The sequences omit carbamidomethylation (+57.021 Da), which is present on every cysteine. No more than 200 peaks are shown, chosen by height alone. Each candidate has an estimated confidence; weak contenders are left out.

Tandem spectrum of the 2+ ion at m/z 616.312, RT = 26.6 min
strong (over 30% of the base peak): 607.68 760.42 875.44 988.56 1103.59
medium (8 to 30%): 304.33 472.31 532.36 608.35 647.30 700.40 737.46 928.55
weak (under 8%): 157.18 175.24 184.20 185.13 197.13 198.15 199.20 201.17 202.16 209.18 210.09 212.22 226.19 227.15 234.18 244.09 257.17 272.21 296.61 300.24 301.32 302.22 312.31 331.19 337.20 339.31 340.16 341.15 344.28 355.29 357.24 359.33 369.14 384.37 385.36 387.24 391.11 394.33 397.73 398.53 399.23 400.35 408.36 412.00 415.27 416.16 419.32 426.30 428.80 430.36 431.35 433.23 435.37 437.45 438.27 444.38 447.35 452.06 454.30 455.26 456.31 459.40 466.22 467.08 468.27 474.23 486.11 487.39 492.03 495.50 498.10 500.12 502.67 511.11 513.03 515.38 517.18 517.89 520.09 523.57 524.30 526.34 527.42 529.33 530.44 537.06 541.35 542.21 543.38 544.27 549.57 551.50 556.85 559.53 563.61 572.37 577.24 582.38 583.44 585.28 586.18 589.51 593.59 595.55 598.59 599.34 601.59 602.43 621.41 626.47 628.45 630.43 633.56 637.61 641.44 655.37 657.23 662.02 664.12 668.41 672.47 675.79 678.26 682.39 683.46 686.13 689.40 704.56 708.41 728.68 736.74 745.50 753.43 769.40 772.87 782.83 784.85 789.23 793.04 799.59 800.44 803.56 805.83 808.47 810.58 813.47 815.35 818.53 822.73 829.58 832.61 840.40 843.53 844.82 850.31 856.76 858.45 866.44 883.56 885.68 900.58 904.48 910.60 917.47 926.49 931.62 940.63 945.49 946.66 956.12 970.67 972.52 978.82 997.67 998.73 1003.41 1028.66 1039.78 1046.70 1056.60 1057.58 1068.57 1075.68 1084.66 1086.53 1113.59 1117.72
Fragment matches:
y1 175.24
y2 304.33
y3 433.23
y4 532.36
y5 647.30
y6 760.42
y7 875.44
y8 988.56
y9 1103.59
b2 244.09
b3 357.24
b4 472.31
b5 585.28
b6 700.40
b7 799.59
b8 928.55
b9 1057.58
b2-H2O 226.19
b2-NH3 227.15
b3-H2O 339.31
b4-H2O 454.30
b6-H2O 682.39
b8-H2O 910.60
prec-H2O(2+) 607.68
b5 M+1 586.18
b6-H2O M+1 683.46
b7 M+1 800.44
Sequences that fit:
#1 KDLDLDVEER (99%)
Mods: none | Calculated monoisotopic mass: 1230.6092 Da | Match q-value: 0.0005 | Observed mass: 1230.609 Da | Order not shown by the fragments: none

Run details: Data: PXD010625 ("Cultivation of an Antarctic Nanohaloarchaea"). Recorded for this sample: run type: fraction series; organism: Candidatus Nanohaloarchaeum antarcticus with Halorubrum lacusprofundi (enrichment co-culture); material: cells (whole cell protein extract); extract: SDS-PAGE gel slice, in-gel trypsin digest; fraction: gel slice 175-315 kDa. Proteins were digested with trypsin. Spectra were acquired on Orbitrap Fusion Lumos. Low-resolution MS/MS; allow 0.5 m/z on fragment masses.